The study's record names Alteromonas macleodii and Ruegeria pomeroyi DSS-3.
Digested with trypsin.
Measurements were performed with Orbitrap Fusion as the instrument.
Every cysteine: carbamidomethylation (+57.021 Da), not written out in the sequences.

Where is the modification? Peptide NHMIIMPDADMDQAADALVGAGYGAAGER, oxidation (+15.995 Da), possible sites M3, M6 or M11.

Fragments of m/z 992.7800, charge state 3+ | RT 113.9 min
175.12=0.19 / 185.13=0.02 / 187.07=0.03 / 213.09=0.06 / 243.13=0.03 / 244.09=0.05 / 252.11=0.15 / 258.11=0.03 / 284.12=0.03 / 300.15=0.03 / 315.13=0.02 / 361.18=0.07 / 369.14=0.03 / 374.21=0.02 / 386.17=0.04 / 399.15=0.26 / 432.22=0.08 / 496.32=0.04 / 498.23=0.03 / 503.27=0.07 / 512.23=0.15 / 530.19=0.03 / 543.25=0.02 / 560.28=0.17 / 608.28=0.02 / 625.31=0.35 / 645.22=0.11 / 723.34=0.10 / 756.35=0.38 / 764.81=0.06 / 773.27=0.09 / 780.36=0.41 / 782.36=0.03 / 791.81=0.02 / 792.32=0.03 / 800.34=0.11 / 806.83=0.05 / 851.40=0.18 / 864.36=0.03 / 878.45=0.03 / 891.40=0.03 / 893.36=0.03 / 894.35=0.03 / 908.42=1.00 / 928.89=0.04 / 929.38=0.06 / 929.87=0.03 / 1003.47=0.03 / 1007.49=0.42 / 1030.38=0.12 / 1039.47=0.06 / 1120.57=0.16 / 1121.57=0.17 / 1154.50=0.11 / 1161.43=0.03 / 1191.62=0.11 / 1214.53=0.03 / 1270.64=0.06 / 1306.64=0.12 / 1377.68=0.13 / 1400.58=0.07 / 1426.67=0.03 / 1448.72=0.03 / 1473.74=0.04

The site is M3, and the peptide is written NHM[Oxidation]IIMPDADMDQAADALVGAGYGAAGER. The ion evidence from b3+ at 399.15, b4+ at 512.23 and b5+ at 625.31 matches a modified M3 and not a modification on M6. Placement on M3 fits b3+ at 399.15, b5+ at 625.31 and b6+ at 756.35; placement on M11 does not.

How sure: high
Peak identities:
* 175.12 = y1+
* 185.13 = int(AL)
* 187.07 = int(DA)
* 213.09 = int(PD)
* 244.09 = int(DQ)
* 252.11 = b2+
* 258.11 = int(AAD)
* 284.12 = int(PDA)
* 300.15 = int(DAL)
* 315.13 = int(DQA)
* 361.18 = y3+
* 374.21 = int(M[Oxidation]II)
* 386.17 = int(DQAA)
* 399.15 = b3+
* 432.22 = y4+
* 512.23 = b4+
* 530.19 = int(PDADM)
* 543.25 = y6-NH3+
* 560.28 = y6+
* 608.28 = b5-NH3+
* 625.31 = b5+
* 645.22 = int(PDADMD)
* 723.34 = y7+
* 756.35 = b6+
* 764.81 = b13++
* 780.36 = y8+
* 791.81 = b14-NH3++
* 792.32 = b14-NH3++ 13C
* 800.34 = b14++
* 851.40 = y9+
* 891.40 = y10-NH3+
* 893.36 = b16++
* 908.42 = y10+
* 928.89 = b17++
* 1007.49 = y11+
* 1039.47 = b9+
* 1120.57 = y12+
* 1121.57 = y12+ 13C
* 1154.50 = b10+
* 1191.62 = y13+
* 1306.64 = y14+
* 1377.68 = y15+
* 1400.58 = b12+
* 1448.72 = y16+